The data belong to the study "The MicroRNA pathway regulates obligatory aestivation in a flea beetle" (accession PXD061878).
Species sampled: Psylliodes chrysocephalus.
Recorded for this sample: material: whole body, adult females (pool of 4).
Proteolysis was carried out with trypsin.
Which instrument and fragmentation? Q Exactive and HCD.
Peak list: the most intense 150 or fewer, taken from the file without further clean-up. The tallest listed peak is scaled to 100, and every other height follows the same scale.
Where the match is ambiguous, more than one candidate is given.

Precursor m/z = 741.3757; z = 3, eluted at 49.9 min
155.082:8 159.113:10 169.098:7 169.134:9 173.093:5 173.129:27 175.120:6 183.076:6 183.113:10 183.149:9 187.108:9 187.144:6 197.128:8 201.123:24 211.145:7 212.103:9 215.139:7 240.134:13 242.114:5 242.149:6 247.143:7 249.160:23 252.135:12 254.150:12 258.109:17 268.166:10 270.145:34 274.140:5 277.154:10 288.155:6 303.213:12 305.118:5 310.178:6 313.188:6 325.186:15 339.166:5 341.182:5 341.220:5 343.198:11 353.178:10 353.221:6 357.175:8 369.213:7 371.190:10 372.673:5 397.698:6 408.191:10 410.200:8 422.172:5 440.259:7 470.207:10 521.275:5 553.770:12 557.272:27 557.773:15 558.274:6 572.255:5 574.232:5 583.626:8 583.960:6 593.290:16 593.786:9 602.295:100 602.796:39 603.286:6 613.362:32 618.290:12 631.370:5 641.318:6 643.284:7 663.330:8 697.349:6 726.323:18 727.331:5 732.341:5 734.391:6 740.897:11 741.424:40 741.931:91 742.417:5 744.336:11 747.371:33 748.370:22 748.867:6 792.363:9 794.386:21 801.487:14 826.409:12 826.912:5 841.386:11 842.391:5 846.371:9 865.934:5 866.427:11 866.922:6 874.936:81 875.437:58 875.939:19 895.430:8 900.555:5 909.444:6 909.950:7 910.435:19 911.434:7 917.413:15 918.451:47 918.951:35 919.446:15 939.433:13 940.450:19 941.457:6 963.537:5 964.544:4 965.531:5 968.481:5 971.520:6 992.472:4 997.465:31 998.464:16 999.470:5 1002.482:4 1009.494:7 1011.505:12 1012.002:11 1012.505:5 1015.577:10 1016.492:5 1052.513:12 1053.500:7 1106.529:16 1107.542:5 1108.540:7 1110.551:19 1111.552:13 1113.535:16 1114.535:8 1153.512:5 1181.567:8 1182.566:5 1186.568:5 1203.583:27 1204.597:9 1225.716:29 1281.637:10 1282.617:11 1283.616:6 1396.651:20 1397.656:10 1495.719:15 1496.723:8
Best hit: VTSVSPGVVNTEIFENMDRK (confidence 0.99)
PTMs: none; Chemical formula: C95H156N26O33S; Calculated mass: 2221.1049 Da; Explained intensity: 33%; Bonds covered: 14 of 19; Protein match: Farnesol dehydrogenase-like (PSYICH_LOCUS7522, A0A9P0CMN1); Species: Psylliodes chrysocephalus; Observed mass: 2221.105 Da
Peak identities:
303.213  y2
663.330  y5
792.363  y6
939.433  y7
1052.513  y8
1181.567  y9
1282.617  y10
1396.651  y11
1495.719  y12
826.409  y14^2
874.936  y15^2
918.451  y16^2
1011.505  y18^2
201.123  b2
288.155  b3
865.934  y15-H2O^2
866.427  y15-NH3^2
909.444  y16-H2O^2
1053.500  y19-NH3^2
183.113  b2-H2O
270.145  b3-H2O
369.213  b4-H2O
173.129  a2
1111.552  parent^2
242.114  int(SPG)
254.150  int(PGV)
274.140  int(SVS)
313.188  int(VVN)
341.182  int(VSPG)
353.221  int(PGVV)
371.190  int(SVSP)
826.912  y14^2 M+1
866.922  y15-NH3^2 M+1
875.437  y15^2 M+1
875.939  y15^2 M+2
909.950  y16-H2O^2 M+1
918.951  y16^2 M+1
919.446  y16^2 M+2
1012.002  y18^2 M+1
1012.505  y18^2 M+2
1182.566  y9 M+1
1283.616  y10 M+1
1397.656  y11 M+1
1496.723  y12 M+1
Looks chimeric with: KEPLDVGITEIIR/2 at m/z 741.93, with y1 175.120, y7 801.487, y8 900.555, y9 1015.577, y11 1225.716